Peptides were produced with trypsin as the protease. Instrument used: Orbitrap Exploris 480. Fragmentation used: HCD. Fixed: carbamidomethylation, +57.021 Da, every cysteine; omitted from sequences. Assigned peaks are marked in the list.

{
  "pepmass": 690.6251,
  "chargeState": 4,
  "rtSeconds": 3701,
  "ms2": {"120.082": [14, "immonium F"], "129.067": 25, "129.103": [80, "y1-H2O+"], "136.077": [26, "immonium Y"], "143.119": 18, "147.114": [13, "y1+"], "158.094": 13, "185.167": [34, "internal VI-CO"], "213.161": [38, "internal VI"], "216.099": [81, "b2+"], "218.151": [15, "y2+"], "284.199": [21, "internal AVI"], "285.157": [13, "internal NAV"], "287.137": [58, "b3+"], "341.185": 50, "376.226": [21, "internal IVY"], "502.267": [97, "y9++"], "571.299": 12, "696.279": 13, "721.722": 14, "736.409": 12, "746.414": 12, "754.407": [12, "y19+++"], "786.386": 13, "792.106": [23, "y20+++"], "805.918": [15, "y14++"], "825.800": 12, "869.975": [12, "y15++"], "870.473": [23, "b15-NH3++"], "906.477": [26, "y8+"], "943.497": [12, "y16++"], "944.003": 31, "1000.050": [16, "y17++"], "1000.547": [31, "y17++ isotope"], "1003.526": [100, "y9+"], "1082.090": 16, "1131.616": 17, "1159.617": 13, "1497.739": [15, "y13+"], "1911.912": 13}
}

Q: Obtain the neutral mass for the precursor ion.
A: Taking the proton mass 1.00728 off the m/z and then multiplying by 4 gives 2758.471 Da.

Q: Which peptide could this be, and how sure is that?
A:
1) TNAVIVYLFKLDIEHPPTYNVNAK | 99%

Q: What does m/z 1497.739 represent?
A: m/z 1497.739 corresponds to y13+, i.e. the last 13 residues (DIEHPPTYNVNAK), charge 1+.

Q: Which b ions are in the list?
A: b2 and b3.

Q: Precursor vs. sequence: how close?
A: Since the calculated m/z is 690.6246, the error works out to +0.7 ppm.